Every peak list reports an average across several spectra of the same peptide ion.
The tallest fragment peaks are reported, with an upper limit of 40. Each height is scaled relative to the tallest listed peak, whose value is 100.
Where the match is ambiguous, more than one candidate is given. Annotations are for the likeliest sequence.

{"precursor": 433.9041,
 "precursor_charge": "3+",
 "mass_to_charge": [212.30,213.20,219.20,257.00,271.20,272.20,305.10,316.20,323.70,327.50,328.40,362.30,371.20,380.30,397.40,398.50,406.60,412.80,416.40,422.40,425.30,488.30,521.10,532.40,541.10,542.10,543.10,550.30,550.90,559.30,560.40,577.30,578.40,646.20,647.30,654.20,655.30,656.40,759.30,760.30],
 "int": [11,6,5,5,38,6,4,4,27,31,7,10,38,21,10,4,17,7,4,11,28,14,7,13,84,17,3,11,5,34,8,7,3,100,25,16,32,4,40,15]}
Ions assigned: {"488.30": "y4", "559.30": "y5", "646.20": "y6", "323.70": "y6++", "759.30": "y7", "380.30": "y7++", "316.20": "b3", "271.20": "b5++", "654.20": "b6", "327.50": "b6++", "371.20": "b7++", "406.60": "b8++", "532.40": "y10-H2O++", "362.30": "b7-H2O++", "541.10": "b5 or y10++", "560.40": "y5 iso1", "647.30": "y6 iso1", "760.30": "y7 iso1"}
Potential peptides:
* M[Oxidation]APPQISAEVLK [very strong]
Formula: C57H98N14O18S
Explained intensity: 73%
Bonds covered: 5 of 11

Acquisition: The biological source of the sample is Escherichia coli. Fragmentation type: CID. Expect fragment mass errors of up to 0.5 m/z.